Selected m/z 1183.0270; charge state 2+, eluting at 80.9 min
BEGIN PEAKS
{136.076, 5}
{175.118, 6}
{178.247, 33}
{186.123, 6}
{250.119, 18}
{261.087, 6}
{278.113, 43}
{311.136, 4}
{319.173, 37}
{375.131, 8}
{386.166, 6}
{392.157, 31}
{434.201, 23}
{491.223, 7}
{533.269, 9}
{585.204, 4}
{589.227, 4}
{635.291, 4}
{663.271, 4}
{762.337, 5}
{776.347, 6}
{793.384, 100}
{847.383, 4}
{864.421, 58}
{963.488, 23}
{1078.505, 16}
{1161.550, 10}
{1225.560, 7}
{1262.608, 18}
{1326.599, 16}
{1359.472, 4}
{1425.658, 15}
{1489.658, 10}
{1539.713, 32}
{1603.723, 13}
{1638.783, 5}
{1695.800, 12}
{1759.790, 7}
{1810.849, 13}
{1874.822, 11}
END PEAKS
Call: NYNVN[Deamidated]GVNYTM[Oxidation]DVAPYVDSGR (0.99)
Elemental formula: C101H149N27O37S
Calculated monoisotopic mass: 2364.0328 Da
Error: +2.8 ppm
Matched intensity: 90%
Bonds covered: 17 of 20
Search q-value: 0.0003
Protein's organism: Moorella thermoacetica
Observed mass: 2364.039 Da
Stretches of unproven order: N1-Y2, P15-Y16, S19-G20
Peak labels:
793.384  y(7)+
864.421  y(8)+
278.113  b(2)+
319.173  y(3)+
1539.713  y(14)-CH4SO+
392.157  b(3)+
963.488  y(9)+
434.201  y(4)+
250.119  a(2)+
1262.608  y(12)-CH4SO+
1326.599  y(12)+
1078.505  y(10)+
1425.658  y(13)-CH4SO+
1603.723  y(14)+
1695.800  y(16)-CH4SO+
1874.822  y(17)+
1161.550  y(11)-CH4SO+
1489.658  y(13)+
533.269  y(5)+
375.131  b(3)-NH3+
1225.560  y(11)+
491.223  b(4)+
1759.790  y(16)+
175.118  y(1)+
776.347  y(7)-NH3+
386.166  NVN[Deamidated]G internal
261.087  b(2)-NH3+
136.076  imm(Y)
762.337  b(7)+
1638.783  y(15)-CH4SO+
589.227  b(5)-NH3+
847.383  y(8)-NH3+
663.271  b(6)+

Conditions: Taxon: Moorella thermoacetica ATCC 39073. Recorded for this sample: strain: ATCC 39073. The digestion used trypsin. The spectra come from Orbitrap Fusion Lumos, and fragmentation was by HCD.